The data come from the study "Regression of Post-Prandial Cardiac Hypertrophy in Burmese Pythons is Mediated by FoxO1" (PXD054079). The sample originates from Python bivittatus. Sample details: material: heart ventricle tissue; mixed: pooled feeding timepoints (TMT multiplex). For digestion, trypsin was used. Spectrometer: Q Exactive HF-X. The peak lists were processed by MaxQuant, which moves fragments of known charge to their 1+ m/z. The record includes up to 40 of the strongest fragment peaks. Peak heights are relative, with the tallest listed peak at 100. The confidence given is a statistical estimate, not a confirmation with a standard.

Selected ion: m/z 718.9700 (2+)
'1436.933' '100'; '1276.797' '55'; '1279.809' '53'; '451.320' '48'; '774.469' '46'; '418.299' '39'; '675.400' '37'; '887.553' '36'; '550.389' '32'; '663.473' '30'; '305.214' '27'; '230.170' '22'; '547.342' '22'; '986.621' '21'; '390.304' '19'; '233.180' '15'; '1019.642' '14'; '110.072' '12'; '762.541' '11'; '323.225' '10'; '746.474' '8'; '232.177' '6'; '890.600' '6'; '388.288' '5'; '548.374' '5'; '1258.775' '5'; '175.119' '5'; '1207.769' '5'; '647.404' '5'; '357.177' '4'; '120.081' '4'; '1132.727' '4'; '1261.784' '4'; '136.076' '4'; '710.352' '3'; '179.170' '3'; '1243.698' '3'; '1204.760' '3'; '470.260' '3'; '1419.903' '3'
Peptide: (tmtpro)-IEQVIVK(tmtpro) (0.99)
PTMs: a TMTpro tag on the N-terminus and a TMTpro tag on K7
Formula: C54[13C]14H119N11[15N]4O17
Calculated mass: 1435.9259 Da
Mass error: -0.3 ppm
Cleavages seen: 6 of 6
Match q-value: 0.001
From protein: Dystonin (DST, A0A9F5N2J8)
Taxon: Python bivittatus
Neutral mass: 1435.925 Da
Marked peaks:
'1436.933' '100' "parent"; '1276.797' '55' "unassigned"; '1279.809' '53' "unassigned"; '451.320' '48' "y1"; '774.469' '46' "b4"; '418.299' '39' "b1"; '675.400' '37' "b3"; '887.553' '36' "b5"; '550.389' '32' "y2"; '663.473' '30' "y3"; '305.214' '27' "cleaved tag"; '230.170' '22' "unassigned"; '547.342' '22' "b2"; '986.621' '21' "b6"; '390.304' '19' "a1"; '233.180' '15' "unassigned"; '1019.642' '14' "y6"; '110.072' '12' "unassigned"; '762.541' '11' "y4"; '323.225' '10' "unassigned"; '746.474' '8' "a4"; '232.177' '6' "unassigned"; '890.600' '6' "y5"; '388.288' '5' "unassigned"; '548.374' '5' "unassigned"; '1258.775' '5' "unassigned"; '175.119' '5' "unassigned"; '1207.769' '5' "unassigned"; '647.404' '5' "a3"; '357.177' '4' "int. EQV"; '120.081' '4' "unassigned"; '1132.727' '4' "unassigned"; '1261.784' '4' "unassigned"; '136.076' '4' "unassigned"; '710.352' '3' "unassigned"; '179.170' '3' "unassigned"; '1243.698' '3' "unassigned"; '1204.760' '3' "unassigned"; '470.260' '3' "int. EQVI"; '1419.903' '3' "unassigned"